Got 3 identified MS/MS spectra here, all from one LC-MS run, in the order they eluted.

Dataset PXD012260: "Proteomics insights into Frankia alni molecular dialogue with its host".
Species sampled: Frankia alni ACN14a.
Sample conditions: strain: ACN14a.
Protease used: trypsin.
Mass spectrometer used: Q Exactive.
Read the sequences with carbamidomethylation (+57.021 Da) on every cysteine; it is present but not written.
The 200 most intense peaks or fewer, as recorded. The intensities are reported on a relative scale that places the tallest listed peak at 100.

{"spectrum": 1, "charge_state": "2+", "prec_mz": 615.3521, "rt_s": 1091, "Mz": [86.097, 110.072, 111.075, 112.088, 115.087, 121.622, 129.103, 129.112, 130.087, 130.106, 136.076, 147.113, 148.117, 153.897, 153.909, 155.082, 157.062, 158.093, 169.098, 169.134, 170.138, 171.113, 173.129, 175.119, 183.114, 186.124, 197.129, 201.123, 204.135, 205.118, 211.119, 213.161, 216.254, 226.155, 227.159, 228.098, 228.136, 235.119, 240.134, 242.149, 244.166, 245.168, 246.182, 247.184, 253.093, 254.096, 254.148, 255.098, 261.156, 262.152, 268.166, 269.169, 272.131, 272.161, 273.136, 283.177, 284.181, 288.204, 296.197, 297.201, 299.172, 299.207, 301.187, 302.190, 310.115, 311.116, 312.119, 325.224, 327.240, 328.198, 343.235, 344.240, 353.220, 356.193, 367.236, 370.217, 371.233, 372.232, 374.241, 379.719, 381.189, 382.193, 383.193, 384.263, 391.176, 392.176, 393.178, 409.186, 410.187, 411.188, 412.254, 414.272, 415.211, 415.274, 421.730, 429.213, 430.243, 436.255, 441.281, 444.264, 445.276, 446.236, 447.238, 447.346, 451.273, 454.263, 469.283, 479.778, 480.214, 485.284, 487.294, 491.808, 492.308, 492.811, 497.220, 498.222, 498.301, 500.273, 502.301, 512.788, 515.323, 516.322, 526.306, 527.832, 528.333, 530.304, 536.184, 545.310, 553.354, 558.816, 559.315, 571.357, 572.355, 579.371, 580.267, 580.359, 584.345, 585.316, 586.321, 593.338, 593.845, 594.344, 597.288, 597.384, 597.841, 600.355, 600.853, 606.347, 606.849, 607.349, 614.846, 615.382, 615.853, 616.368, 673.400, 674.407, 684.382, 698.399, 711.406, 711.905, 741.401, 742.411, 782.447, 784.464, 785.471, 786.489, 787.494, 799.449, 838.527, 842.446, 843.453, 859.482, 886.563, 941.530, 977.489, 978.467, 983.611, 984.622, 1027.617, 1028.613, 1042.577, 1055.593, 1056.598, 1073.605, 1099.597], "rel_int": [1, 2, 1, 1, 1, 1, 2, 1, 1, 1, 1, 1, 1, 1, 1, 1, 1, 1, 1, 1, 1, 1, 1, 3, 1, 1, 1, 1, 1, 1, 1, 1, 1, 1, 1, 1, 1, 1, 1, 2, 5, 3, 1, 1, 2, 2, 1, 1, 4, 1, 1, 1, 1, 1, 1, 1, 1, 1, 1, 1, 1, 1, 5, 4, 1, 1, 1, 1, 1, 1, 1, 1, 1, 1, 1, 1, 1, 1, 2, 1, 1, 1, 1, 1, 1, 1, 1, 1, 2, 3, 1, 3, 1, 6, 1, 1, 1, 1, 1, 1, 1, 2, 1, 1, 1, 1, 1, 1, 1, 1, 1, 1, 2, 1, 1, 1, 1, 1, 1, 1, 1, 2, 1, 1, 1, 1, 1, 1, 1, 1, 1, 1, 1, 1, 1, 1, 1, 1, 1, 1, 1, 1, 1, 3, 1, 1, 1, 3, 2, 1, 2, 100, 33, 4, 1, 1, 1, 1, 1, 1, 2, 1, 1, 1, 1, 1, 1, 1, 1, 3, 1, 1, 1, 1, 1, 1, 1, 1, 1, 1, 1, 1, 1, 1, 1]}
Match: LGTVTGVRPSSR (confidence 0.99)
Mods: none | Theoretical neutral mass: 1228.6888 Da | Precursor mass error: +0.7 ppm | Species: Frankia alni | Precursor neutral mass: 1228.690 Da
Fragment ions:
  86.097 imm(L/I)
  112.088 imm(R-NH3)
  129.112 imm(R)
  158.093 y1-NH3
  171.113 b2
  175.119 y1
  244.166 a3
  254.148 b3-H2O
  262.152 y2
  272.161 b3
  343.235 a4
  353.220 b4-H2O
  371.233 b4
  379.719 y7^2+
  421.730 y8-NH3^2+
  429.213 y4-NH3
  430.243 y8^2+
  446.236 y4
  447.238 y4 isotope
  454.263 b5-H2O
  479.778 y9^2+
  530.304 y10^2+
  558.816 y11^2+
  559.315 y11^2+ isotope
  585.316 y5-NH3
  586.321 y5-NH3 isotope
  606.347 p-H2O^2+
  606.849 p-H2O^2+ isotope
  607.349 p-H2O^2+ 2nd isotope
  684.382 y6-NH3
  741.401 y7-NH3
  742.411 y7-NH3 isotope
  784.464 b8
  785.471 b8 isotope
  842.446 y8-NH3
  843.453 y8-NH3 isotope
  859.482 y8
  941.530 y9-NH3
  1042.577 y10-NH3
  1055.593 b11
  1056.598 b11 isotope
  1099.597 y11-NH3

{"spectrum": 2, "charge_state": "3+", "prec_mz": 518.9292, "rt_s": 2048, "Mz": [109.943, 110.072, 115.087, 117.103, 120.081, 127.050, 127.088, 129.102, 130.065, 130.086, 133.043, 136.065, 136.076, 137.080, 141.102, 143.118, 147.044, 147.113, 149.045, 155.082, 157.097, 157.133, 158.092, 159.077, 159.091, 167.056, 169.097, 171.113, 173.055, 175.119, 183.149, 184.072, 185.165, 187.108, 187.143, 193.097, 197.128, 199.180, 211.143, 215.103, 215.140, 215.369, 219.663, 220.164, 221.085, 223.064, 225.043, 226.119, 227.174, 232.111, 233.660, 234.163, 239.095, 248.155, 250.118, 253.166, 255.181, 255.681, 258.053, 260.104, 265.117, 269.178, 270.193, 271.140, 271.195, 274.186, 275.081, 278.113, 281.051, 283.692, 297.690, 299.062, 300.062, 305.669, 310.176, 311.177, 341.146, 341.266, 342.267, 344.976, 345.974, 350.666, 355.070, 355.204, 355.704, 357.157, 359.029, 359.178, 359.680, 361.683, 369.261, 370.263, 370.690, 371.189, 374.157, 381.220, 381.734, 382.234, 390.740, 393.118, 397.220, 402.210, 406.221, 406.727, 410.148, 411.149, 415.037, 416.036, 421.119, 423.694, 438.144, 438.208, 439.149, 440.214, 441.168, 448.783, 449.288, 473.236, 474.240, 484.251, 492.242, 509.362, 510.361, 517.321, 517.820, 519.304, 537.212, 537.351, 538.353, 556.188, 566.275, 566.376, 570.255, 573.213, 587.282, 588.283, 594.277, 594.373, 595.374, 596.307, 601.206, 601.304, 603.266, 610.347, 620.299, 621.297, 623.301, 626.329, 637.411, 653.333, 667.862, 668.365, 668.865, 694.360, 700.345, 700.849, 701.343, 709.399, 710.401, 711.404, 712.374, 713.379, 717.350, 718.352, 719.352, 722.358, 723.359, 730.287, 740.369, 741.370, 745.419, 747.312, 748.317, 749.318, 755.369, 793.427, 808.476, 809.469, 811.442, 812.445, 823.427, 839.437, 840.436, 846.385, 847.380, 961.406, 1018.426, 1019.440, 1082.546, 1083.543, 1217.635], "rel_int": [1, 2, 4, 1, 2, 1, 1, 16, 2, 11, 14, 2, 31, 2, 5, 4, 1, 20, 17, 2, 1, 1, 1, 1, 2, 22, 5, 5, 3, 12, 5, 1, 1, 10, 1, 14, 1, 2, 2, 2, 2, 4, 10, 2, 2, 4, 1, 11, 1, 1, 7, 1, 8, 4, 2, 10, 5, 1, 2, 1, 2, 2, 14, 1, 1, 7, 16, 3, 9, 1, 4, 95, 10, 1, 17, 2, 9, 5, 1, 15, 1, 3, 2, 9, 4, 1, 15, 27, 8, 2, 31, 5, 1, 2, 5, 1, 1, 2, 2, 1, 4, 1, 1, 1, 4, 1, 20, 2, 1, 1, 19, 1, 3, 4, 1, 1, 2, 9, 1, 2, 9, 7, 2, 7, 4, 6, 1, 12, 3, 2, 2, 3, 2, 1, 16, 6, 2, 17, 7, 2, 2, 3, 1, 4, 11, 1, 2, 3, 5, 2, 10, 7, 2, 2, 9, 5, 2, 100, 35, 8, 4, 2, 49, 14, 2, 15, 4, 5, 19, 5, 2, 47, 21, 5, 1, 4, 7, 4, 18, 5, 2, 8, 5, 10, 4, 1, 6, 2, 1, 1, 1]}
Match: LRVPAGDVCNYYK (confidence 0.99)
Mods: only the fixed ones | Theoretical neutral mass: 1553.7660 Da | Precursor mass error: -0.2 ppm | Species: Frankia alni | Precursor neutral mass: 1553.766 Da
Fragment ions:
  127.088 b2-NH3^2+
  129.102 y1-H2O
  130.086 y1-NH3
  133.043 imm(C(cam))
  136.076 imm(Y)
  137.080 imm(Y) isotope
  147.113 y1
  226.119 int PAG
  233.660 b4^2+
  234.163 b4^2+ isotope
  253.166 b2-NH3
  269.178 b5^2+
  270.193 b2
  271.195 b2 isotope
  297.690 b6^2+
  310.176 y2
  311.177 y2 isotope
  341.146 int PAGD
  341.266 a3
  342.267 a3 isotope
  355.204 b7^2+
  355.704 b7^2+ isotope
  369.261 b3
  370.263 b3 isotope
  374.157 y5^2+
  423.694 y6^2+
  438.144 int CNY
  439.149 int CNY isotope
  440.214 int PAGDV
  449.288 b4-NH3
  473.236 y3
  474.240 y3 isotope
  537.212 int VCNY
  537.351 b5
  538.353 b5 isotope
  566.376 a6
  570.255 y4-NH3
  587.282 y4
  588.283 y4 isotope
  594.373 b6
  595.374 b6 isotope
  601.206 int CNYY
  623.301 b11^2+
  709.399 b7
  710.401 b7 isotope
  711.404 b7 2nd isotope
  730.287 y5-NH3
  747.312 y5
  748.317 y5 isotope
  749.318 y5 2nd isotope
  808.476 b8
  846.385 y6
  961.406 y7
  1018.426 y8
  1082.546 b10
  1083.543 b10 isotope

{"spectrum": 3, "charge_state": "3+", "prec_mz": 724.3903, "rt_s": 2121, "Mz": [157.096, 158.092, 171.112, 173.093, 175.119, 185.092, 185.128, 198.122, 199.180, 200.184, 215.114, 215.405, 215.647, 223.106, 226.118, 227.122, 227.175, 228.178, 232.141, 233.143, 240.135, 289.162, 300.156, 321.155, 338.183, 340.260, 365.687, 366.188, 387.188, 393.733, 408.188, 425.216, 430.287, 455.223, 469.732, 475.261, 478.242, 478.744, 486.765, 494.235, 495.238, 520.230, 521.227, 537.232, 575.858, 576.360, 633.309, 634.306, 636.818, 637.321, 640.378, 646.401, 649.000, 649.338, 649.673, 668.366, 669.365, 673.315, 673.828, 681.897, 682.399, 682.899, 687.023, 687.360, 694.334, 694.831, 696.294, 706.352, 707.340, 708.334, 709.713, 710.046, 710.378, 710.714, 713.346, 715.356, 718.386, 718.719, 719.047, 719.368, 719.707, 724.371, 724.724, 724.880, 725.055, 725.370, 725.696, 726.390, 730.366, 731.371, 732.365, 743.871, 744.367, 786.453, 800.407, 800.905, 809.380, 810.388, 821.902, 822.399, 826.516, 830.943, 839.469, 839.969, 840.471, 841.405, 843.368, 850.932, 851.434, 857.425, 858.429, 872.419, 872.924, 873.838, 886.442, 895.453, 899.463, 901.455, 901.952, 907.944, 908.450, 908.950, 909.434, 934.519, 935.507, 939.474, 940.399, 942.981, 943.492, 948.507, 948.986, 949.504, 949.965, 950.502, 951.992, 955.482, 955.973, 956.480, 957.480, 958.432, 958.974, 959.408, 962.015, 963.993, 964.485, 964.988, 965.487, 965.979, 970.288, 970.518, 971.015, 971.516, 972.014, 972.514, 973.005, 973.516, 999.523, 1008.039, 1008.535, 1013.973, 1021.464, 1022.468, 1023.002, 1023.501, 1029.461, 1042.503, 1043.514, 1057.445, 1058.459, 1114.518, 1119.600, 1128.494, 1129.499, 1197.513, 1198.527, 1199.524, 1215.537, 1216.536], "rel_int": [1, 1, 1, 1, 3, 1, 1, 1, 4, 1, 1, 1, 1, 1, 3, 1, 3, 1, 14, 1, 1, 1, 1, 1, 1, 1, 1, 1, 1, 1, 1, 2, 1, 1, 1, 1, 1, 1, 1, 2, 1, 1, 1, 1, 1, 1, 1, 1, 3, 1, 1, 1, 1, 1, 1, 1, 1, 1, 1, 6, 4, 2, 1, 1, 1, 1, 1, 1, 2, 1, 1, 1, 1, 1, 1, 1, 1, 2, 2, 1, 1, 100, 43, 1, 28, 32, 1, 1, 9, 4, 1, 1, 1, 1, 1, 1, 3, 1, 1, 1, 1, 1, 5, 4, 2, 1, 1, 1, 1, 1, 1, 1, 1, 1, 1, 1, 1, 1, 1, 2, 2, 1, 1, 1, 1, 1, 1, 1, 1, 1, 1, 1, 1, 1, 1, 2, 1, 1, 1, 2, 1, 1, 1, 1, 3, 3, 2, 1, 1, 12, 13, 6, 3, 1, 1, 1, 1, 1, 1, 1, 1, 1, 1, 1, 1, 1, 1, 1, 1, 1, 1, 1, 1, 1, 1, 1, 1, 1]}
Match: IIIATGTRPARPDTVDFDGR (confidence 0.90)
Mods: none | Theoretical neutral mass: 2170.1495 Da | Precursor mass error: -0.2 ppm | Species: Frankia alni | Precursor neutral mass: 2170.149 Da
Fragment ions:
  158.092 y1-NH3
  173.093 int AT
  175.119 y1
  185.128 int IA
  199.180 a2
  200.184 a2 isotope
  215.114 y2-NH3
  227.175 b2
  228.178 b2 isotope
  232.141 y2
  233.143 y2 isotope
  340.260 b3
  494.235 y4
  495.238 y4 isotope
  575.858 b11^2+
  576.360 b11^2+ isotope
  649.000 y18^3+
  649.338 y18^3+ isotope
  649.673 y18^3+ 2nd isotope
  681.897 b13^2+
  682.399 b13^2+ isotope
  682.899 b13^2+ 2nd isotope
  708.334 y6
  718.386 p-H2O^3+
  718.719 p-H2O^3+ isotope
  719.047 p-H2O^3+ 2nd isotope
  809.380 y7
  810.388 y7 isotope
  821.902 y15-NH3^2+
  822.399 y15-NH3^2+ isotope
  826.516 b8
  839.469 b16^2+
  839.969 b16^2+ isotope
  840.471 b16^2+ 2nd isotope
  872.419 y16-NH3^2+
  872.924 y16-NH3^2+ isotope
  907.944 y17-NH3^2+
  908.450 y17-NH3^2+ isotope
  908.950 y17-NH3^2+ 2nd isotope
  963.993 y18-H2O^2+
  964.485 y18-NH3^2+
  964.988 y18-NH3^2+ isotope
  965.487 y18-NH3^2+ 2nd isotope
  970.518 b18^2+
  971.015 b18^2+ isotope
  971.516 b18^2+ 2nd isotope
  972.014 b18^2+ 3rd isotope
  1021.464 y9
  1022.468 y9 isotope
Likely co-fragmented peptide: VAESGDHFDVASPQPLCGQR [z=3] - b2 171.112, b3 300.156, b4 387.188, y4 520.230, b7 696.294, y6 730.366, b8 843.368, y7 858.429, y8 955.482, b11 1128.494, b12 1215.537